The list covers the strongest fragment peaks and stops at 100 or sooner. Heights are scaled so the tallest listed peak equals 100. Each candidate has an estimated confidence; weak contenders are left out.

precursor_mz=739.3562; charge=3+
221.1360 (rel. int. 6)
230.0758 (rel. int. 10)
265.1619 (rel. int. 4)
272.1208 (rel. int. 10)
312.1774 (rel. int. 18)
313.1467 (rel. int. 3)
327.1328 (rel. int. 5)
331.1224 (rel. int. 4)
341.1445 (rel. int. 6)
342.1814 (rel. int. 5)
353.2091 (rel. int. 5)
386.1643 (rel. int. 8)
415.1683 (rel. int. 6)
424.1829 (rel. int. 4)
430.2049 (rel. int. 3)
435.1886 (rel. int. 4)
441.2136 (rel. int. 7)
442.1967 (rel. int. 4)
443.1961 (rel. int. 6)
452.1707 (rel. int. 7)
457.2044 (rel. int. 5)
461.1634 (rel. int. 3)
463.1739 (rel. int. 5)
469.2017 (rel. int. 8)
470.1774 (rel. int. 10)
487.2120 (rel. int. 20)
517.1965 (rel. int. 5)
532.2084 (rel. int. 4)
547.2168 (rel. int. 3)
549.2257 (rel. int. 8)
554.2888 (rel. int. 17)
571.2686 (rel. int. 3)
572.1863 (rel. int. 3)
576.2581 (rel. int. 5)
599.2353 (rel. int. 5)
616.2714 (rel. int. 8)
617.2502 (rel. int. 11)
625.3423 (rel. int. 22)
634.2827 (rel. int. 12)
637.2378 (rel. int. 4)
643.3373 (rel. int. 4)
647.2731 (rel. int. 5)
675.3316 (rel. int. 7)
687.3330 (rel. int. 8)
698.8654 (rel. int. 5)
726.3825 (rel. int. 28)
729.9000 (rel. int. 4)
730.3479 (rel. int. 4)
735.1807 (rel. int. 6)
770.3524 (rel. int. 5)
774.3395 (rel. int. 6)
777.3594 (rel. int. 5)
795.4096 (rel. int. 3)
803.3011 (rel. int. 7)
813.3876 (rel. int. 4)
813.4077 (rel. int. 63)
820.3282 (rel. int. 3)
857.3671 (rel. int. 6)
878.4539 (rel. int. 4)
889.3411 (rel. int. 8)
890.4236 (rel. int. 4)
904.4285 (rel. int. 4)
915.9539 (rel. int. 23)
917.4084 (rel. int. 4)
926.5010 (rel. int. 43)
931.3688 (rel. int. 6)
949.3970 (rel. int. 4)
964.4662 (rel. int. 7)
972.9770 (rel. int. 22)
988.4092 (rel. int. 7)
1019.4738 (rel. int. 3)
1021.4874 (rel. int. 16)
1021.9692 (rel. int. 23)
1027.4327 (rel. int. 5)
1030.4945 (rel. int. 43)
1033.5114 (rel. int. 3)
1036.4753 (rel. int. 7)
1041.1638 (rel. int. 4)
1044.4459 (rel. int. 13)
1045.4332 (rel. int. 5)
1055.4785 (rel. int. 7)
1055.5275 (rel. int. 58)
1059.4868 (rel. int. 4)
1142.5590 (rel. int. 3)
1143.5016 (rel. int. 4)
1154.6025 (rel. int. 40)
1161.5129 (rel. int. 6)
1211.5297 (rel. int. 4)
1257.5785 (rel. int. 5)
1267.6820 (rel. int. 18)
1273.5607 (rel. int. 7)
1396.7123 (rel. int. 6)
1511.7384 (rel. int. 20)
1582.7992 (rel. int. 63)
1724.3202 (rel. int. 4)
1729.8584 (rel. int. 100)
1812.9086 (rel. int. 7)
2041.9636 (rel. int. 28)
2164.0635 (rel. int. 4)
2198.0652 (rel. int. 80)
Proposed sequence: GVDNTFADELVELSTALEHR
Confidence in the match: 0.99
Formula: C95H150N26O35
Calculated monoisotopic mass: 2215.0757 Da
Precursor error: -13.0 ppm
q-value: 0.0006
Protein match: Complement component 1 Q subcomponent-binding protein, mitochondrial (Cadr_000018751, A0A5N4D2P2)
Protein positions: 246-265
Taxon: Camelus dromedarius
Neutral mass: 2215.047 Da
Annotated peaks: 230.0758 is int. DN, 272.1208 is b3, 312.1774 is y2, 331.1224 is int. DNT, 386.1643 is b4, 424.1829 is y3-NH3, 435.1886 is int. TFAD, 441.2136 is y3, 463.1739 is int. FADE, 469.2017 is b5-H2O, 470.1774 is b5-NH3, 487.2120 is b5, 554.2888 is y4, 616.2714 is b6-H2O, 617.2502 is b6-NH3, 625.3423 is y5, 634.2827 is b6, 687.3330 is y18+++, 698.8654 is y12++, 726.3825 is y6, 795.4096 is y7-H2O, 803.3011 is b8-NH3, 813.4077 is y7, 820.3282 is b8, 915.9539 is y16++, 926.5010 is y8, 931.3688 is b9-H2O, 949.3970 is b9, 964.4662 is y17-NH3++, 972.9770 is y17++, 1021.4874 is b19++, 1021.9692 is y18-NH3++, 1030.4945 is y18++, 1044.4459 is b10-H2O, 1045.4332 is b10-NH3, 1055.5275 is y9, 1143.5016 is b11-H2O, 1154.6025 is y10, 1161.5129 is b11, 1267.6820 is y11, 1273.5607 is b12-NH3, 1396.7123 is y12, 1511.7384 is y13, 1582.7992 is y14, 1729.8584 is y15, 1812.9086 is y16-H2O, 2041.9636 is b19

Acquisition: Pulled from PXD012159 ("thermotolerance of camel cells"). The sample was obtained from Camelus dromedarius. Sample conditions: material: cells. Digestion enzyme: trypsin. Spectrometer: TripleTOF 5600.